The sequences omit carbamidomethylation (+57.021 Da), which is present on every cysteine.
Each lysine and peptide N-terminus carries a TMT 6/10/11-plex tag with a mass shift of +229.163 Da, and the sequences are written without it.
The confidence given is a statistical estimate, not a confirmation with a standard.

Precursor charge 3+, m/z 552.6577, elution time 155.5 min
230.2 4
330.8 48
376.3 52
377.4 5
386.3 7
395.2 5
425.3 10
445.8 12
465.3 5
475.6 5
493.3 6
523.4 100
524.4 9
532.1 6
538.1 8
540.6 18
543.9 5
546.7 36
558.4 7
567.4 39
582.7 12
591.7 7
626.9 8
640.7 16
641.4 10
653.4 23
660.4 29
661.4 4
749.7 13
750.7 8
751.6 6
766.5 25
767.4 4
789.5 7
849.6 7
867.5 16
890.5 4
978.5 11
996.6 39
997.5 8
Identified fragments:
y2 523.4
y1 376.3
y3(2+) 330.8
b7(2+) 567.4
b6 996.6
parent-H2O(3+) 546.7
y3 660.4
b4 766.5
b3 653.4
b8(2+) or y8(2+) 640.7
b5 867.5
y5(2+) 445.8
b6-H2O 978.5
b5-H2O(2+) 425.3
y2 13C 524.4
b6 13C 997.5
b5-H2O 849.6
y4-H2O(2+) 386.3
y4 789.5
y6-H2O(2+) 493.3
y4(2+) 395.2
b4 13C 767.4
y3 13C 661.4
y5 890.5
Top hit: FYLLTEHFK (confidence 99%)
Formula: C76[13C]8H124N14[15N]2O18
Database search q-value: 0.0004
Organism: Homo sapiens
Measured neutral mass: 1654.951 Da

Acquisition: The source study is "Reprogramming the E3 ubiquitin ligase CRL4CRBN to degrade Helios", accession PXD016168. The origin of the sample is Homo sapiens. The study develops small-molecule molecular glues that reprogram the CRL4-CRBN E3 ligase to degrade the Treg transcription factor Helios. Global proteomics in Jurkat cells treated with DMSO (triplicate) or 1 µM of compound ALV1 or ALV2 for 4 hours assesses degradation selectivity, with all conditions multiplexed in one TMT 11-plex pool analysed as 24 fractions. Sample conditions: run type: fraction series; strain: Jurkat; material: cells; health: T-cell acute lymphoblastic leukemia cell line; time: 4 hours; tmt channels: vehicle (DMSO) x3, ALV1 1 µM, ALV2 1 µM; fraction: 2. Protein digestion was performed with trypsin. Run on Orbitrap Fusion Lumos, fragmented with CID. Expect fragment mass errors of up to 0.5 m/z.